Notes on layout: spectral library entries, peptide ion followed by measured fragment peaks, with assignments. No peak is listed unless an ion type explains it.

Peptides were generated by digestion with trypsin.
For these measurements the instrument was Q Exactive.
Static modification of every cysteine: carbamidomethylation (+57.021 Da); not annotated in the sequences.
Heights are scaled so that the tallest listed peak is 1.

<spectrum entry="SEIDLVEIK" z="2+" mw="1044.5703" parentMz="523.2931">
<mz>84.045 84.082 86.097 88.040 102.055 129.102 130.087 147.113 189.087 201.124 217.082 229.118 242.186 260.197 328.187 342.202 371.229 389.239 457.229 488.308 601.392 716.420 829.505</mz>
<intensity>0.11 0.10 1.00 0.03 0.09 0.22 0.05 0.10 0.70 0.37 0.63 0.33 0.03 0.20 0.05 0.12 0.06 0.09 0.14 0.06 0.12 0.14 0.18</intensity>
<label>"immonium E-H2O" "immonium K-NH3" "immonium L/I" "immonium D" "immonium E" "y1-H2O" "y1-NH3" "y1" "a2" "int ID-CO" "b2" "int ID" "y2-H2O" "y2" "int DLV" "int IDL" "y3-H2O" "y3" "int DLVE" "y4" "y5" "y6" "y7"</label>
</spectrum>
Match probability: 0.99